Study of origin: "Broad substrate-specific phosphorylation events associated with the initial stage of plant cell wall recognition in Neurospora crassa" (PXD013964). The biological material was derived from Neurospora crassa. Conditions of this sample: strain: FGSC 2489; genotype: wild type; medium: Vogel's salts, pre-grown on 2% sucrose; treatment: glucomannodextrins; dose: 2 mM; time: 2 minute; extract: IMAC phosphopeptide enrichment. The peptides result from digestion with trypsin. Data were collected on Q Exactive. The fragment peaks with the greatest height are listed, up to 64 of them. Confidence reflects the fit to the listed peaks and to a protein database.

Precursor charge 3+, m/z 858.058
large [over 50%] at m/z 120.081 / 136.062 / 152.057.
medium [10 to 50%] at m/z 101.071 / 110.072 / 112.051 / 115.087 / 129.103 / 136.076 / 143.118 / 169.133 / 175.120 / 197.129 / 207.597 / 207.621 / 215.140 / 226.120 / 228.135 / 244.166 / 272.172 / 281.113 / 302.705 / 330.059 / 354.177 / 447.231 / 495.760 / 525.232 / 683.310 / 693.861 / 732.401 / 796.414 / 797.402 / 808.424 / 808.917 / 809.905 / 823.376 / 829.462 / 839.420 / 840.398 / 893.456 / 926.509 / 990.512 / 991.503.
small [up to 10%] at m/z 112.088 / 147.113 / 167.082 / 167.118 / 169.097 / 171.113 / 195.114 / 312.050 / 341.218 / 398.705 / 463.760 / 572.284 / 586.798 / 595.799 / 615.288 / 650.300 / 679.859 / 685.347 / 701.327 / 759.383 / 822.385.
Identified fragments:
y1	147.113
y2	244.166
y3	341.218
y3++	171.113
y5++	228.135
y8++	398.705
y9	893.456
y9++	447.231
y10	990.512
y10++	495.760
y1-H2O	129.103
y8-CH4SO	732.401
y9-CH4SO	829.462
y10-CH4SO	926.509
y10-CH4SO++	463.760
b5-H2O	525.232
a2	215.140
Imm-R-NH3	112.088
Top candidate: ELDNAPS(ph)RKNT(ph)PVPPPPM(ox)GGPPK [strong, 90%]
Formula: C105H172N30O39P2S; Calculated mass: 2571.1594 Da; Matched intensity: 25%; Protein: Golgi reassembly stacking protein (NCU09217, Q1K6C8); Taxon: Neurospora crassa